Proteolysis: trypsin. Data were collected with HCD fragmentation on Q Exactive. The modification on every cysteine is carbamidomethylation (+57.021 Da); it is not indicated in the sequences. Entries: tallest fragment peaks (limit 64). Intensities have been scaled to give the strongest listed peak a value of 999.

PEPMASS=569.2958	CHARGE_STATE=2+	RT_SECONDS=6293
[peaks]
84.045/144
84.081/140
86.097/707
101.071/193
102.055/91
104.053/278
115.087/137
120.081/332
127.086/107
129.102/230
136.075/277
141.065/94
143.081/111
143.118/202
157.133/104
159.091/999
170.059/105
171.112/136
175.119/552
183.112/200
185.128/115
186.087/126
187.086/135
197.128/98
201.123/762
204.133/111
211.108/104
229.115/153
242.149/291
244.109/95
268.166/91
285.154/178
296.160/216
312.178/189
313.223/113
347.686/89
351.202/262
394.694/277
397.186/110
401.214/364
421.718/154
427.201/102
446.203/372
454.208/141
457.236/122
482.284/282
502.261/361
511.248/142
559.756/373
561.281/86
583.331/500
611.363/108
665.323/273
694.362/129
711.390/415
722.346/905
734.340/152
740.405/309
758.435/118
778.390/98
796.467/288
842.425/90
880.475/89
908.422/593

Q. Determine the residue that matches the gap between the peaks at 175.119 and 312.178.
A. Peak-to-peak difference 137.059; matches histidine (H), residue mass 137.059.

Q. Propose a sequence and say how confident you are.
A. [Gln->pyro-Glu]-QLAMQTGLHR
Probability correct: 99%

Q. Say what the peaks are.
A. imm L/I 86.097; y1 175.119; y5 583.331; y6 711.390; y4 482.284; imm M 104.053; b3 296.160; imm Q 101.071; y2 312.178; y7++ 421.718; a1 84.045; y6-NH3 694.362; y8++ 457.236; b4 427.201; a2 197.128; a3 268.166; y7 842.425; y6-NH3++ 347.686
Likely also present: EVWGYTPER [z=2] - y3 401.214; y4 502.261; y5 665.323; y6 722.346; y7 908.422